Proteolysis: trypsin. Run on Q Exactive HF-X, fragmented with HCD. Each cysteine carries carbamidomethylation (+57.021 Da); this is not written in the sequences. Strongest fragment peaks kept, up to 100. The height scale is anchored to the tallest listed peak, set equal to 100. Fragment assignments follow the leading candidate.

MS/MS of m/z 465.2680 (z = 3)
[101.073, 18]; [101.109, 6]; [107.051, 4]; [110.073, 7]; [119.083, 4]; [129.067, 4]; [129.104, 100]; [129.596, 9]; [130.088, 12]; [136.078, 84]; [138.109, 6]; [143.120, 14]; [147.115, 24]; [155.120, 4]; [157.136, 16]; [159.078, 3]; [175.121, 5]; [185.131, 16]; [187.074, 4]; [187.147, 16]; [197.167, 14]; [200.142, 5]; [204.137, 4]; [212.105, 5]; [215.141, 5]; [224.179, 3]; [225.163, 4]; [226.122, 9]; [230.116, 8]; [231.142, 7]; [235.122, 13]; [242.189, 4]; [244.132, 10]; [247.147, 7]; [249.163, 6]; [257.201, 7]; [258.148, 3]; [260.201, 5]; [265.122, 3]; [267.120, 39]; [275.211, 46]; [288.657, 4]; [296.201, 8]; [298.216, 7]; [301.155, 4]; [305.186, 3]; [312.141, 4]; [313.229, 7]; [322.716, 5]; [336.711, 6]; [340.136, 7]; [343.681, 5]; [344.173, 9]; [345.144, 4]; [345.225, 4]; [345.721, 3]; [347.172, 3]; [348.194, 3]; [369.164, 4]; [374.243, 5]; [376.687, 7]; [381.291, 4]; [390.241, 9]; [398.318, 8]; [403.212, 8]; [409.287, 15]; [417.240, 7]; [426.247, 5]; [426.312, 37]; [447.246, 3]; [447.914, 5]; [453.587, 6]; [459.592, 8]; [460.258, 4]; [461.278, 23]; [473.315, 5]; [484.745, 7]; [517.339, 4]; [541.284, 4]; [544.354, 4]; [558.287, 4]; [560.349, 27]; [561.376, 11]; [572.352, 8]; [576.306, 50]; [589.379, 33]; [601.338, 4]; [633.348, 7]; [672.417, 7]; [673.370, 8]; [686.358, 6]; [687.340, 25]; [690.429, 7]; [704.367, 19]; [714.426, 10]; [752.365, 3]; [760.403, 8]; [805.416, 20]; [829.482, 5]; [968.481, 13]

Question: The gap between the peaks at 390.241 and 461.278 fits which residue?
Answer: The spacing of 71.037 matches alanine (A), whose residue mass is 71.037.

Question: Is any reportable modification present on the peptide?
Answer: No.

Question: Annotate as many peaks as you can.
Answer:
  101.073 immonium Q
  101.109 a1
  129.104 y1-18
  129.596 y2-17(2+)
  130.088 y1-17
  136.078 immonium Y
  138.109 y2(2+)
  147.115 y1
  157.136 int(LA-28)
  159.078 int(DA-28)
  185.131 int(LA)
  187.074 int(DA)
  212.105 int(TQ-18)
  224.179 b2-18
  225.163 b2-17
  230.116 int(TQ)
  231.142 y4(2+)
  242.189 b2
  244.132 int(DK)
  257.201 y2-18
  265.122 int(YT)
  275.211 y2
  288.657 y5(2+)
  296.201 b3-17
  298.216 int(LAL)
  313.229 b3
  336.711 b6-18(2+)
  343.681 y6-18(2+)
  344.173 y6-17(2+)
  345.144 int(TQD)
  345.721 b6(2+)
  348.194 int(ALY)
  390.241 y3
  398.318 a4
  403.212 y7(2+)
  409.287 b4-17
  426.312 b4
  459.592 p-17(3+)
  461.278 y4
  484.745 y8(2+)
  541.284 y9(2+)
  572.352 b5-17
  576.306 y5
  589.379 b5
  633.348 y11(2+)
  672.417 b6-18
  686.358 y6-18
  687.340 y6-17
  690.429 b6
  704.367 y6
  805.416 y7
  968.481 y8

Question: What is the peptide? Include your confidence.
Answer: KLALYTQDADKK, firm

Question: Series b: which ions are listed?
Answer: b2, b3, b4, b5 and b6.

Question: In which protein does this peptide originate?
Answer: Polymer-forming cytoskeletal protein (RAK27_12920, A0AAW9JY52, Carnobacterium maltaromaticum), residues 101 to 112.